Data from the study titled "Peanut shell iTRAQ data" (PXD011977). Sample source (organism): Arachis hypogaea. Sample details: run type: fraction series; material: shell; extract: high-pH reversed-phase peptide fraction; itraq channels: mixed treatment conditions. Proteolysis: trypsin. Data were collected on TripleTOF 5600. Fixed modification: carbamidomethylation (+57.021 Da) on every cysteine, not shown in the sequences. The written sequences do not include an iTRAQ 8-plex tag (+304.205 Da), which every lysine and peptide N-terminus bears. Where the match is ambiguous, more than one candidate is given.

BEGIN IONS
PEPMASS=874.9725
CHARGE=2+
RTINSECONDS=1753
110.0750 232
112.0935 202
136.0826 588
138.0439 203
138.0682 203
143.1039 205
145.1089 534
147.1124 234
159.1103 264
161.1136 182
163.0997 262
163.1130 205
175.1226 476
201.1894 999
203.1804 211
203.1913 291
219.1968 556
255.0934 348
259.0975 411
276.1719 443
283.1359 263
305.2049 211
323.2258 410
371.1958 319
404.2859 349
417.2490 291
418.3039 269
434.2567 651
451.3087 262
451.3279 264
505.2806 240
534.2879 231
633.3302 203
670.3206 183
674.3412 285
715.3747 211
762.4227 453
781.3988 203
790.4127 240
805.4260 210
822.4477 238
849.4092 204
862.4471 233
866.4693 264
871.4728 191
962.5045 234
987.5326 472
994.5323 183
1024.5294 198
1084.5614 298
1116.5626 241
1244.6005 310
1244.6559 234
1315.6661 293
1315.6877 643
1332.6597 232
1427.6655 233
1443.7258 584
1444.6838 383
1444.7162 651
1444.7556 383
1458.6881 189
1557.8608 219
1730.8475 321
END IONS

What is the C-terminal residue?
R, arginine.

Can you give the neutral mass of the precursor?
1747.930 Da; that is (m/z − 1.00728) times 2.

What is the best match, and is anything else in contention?
EAQESILQEIER (0.99)

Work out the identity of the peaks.
417.2490: y3
434.2567: b1
674.3412: y5
849.4092: b5
866.4693: precursor-NH3++
962.5045: b6
987.5326: y8
1244.6559: y10
1315.6661: b9-NH3
1315.6877: y11